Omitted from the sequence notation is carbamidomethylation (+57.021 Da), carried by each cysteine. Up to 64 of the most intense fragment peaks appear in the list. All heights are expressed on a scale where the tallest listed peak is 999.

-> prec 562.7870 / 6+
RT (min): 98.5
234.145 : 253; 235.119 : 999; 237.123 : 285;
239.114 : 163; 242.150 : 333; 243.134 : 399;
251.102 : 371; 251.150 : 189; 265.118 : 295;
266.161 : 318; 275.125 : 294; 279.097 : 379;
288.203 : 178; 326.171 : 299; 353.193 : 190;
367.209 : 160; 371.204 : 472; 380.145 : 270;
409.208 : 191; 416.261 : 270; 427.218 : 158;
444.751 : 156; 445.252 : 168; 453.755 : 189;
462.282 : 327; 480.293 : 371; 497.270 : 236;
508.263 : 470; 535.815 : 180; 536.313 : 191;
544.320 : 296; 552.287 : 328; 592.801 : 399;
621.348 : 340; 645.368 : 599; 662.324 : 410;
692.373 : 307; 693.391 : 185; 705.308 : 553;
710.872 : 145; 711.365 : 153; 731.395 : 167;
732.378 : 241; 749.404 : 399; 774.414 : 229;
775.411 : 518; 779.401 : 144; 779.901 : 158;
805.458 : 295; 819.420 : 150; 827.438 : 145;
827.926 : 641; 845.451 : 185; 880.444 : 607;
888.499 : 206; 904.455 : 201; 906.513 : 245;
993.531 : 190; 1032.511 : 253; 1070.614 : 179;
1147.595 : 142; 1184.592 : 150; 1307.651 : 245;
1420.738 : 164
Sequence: KHTLPDLTYDYGALEPHINAEIMQLHHSK (confidence 0.99)
Modified residues: none; Mass error: +0.4 ppm; Measured neutral mass: 3370.678 Da; Order not shown by the fragments: K1-H2, P5-D6, Y9-D10, Y11-E15, N19-E21, S28-K29
Fragment ions:
y2+: 234.145
internal PH: 235.119
internal TY-CO: 237.123
internal HT: 239.114
internal QL: 242.150
internal LE: 243.134
internal YD-CO: 251.102
internal HI: 251.150
internal TY: 265.118
b2+: 266.161
internal HH: 275.125
internal YD: 279.097
internal LPD: 326.171
y3-H2O+: 353.193
b3+: 367.209
y3+: 371.204
internal TYD: 380.145
internal TLPD: 427.218
b8-H2O++: 444.751
b8-H2O++ iso1: 445.252
b8++: 453.755
b4-H2O+: 462.282
b4+: 480.293
y8++: 497.270
y4+: 508.263
y14+++: 552.287
b10++: 592.801
y5+: 621.348
internal PHINAE: 662.324
b6+: 692.373
internal PDLTYD: 705.308
y12++: 710.872
y6-H2O+: 731.395
y6-NH3+: 732.378
y6+: 749.404
y13++: 779.401
y13++ iso1: 779.901
b7+: 805.458
y14-NH3++: 819.420
y14++: 827.926
y7+: 880.444
b8-H2O+: 888.499
b8+: 906.513
y8+: 993.531
b10+: 1184.592
y11+: 1307.651
y12+: 1420.738

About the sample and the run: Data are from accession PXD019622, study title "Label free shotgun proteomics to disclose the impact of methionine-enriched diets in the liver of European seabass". The sample was sourced from Dicentrarchus labrax. Experimental condition: material: liver; time: 85 days of feeding. The peptides come from proteins digested with trypsin. Acquisition was done on Q Exactive.